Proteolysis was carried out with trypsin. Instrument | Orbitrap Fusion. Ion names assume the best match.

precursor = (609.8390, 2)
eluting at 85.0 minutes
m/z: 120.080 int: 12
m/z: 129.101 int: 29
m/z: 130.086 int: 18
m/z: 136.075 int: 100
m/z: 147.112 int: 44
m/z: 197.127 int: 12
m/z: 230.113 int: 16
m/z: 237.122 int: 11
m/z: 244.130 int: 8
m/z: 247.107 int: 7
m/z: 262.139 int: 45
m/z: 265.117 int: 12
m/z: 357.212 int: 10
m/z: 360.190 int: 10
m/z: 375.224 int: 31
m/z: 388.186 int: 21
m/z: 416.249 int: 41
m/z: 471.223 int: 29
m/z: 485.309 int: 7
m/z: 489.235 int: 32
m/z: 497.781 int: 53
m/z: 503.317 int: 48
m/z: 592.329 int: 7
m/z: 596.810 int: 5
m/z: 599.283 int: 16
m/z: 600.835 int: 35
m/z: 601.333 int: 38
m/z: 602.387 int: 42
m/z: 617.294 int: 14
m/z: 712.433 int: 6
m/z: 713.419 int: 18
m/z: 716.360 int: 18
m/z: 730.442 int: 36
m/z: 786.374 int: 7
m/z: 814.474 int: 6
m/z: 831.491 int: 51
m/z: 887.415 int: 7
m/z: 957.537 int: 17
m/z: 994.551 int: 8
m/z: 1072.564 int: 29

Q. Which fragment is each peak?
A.
y1 147.112
y2 262.139
y3 375.224
y4 503.317
y5 602.387
y6 730.442
y7 831.491
y7 2+ 416.249
y8 994.551
y8 2+ 497.781
b3 388.186
b4 489.235
b5 617.294
b6 716.360
b8 957.537
b9 1072.564
y1-H2O 129.101
y1-NH3 130.086
y2-H2O 244.130
y3-H2O 357.212
y4-H2O 485.309
y6-H2O 712.433
y6-NH3 713.419
b4-H2O 471.223
b5-H2O 599.283
a2 197.127
a3 360.190
parent-H2O 2+ 600.835
int TQ 230.113
int YT-CO 237.122
int YT-H2O 247.107
int YT 265.117
imm. Y 136.075
parent-H2O 2+ M+1 601.333

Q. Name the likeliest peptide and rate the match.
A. [Gln->pyro-Glu]-QLYTQVKIDK (99%)

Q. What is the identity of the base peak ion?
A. m/z 136.075, ion imm. Y, the immonium ion of tyrosine.

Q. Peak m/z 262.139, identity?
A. m/z 262.139 is y2: the last 2 residues (DK), charge 1+.

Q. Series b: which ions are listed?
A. b3, b4, b5, b6, b8 and b9.

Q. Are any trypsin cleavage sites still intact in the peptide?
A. Yes, 1: after K7.